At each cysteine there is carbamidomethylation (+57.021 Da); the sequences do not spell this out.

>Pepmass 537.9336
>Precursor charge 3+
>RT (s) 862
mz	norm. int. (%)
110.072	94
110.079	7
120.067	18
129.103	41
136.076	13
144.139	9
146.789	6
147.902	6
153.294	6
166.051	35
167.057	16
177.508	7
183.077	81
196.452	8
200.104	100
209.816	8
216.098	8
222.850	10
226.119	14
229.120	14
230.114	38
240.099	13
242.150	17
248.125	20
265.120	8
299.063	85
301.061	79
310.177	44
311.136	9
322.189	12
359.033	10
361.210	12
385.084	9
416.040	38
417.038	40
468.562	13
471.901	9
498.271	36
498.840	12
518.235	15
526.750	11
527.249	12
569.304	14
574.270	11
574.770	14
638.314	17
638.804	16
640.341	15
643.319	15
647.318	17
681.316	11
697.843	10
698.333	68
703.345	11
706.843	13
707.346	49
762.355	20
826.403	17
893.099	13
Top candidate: AQQNTDKDAAAHLQT
Conf.: very high
Other possibilities: n/a
PTMs: none
Chemical formula: C65H106N22O26
Calculated monoisotopic mass: 1610.7649 Da
Mass error: +8.7 ppm
Taxon: Homo sapiens
Stretches of unproven order: A1-Q2, Q3-K7, D8-A9
Assignments: 110.072 -> immonium H, 120.067 -> y1, 183.077 -> b2-17, 200.104 -> b2, 216.098 -> internal NT, 230.114 -> y2-18, 242.150 -> internal LQ, 248.125 -> y2, 311.136 -> b3-17, 322.189 -> internal AHL, 361.210 -> y3, 498.271 -> y4, 526.750 -> y10-17(2+), 527.249 -> y10-17(2+) isotope, 569.304 -> y5, 640.341 -> y6, 697.843 -> y13-18(2+), 698.333 -> y13-17(2+), 706.843 -> y13(2+), 762.355 -> y14-17(2+), 826.403 -> y8

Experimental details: In terms of species, the sample is from Homo sapiens. Fragmentation method: HCD.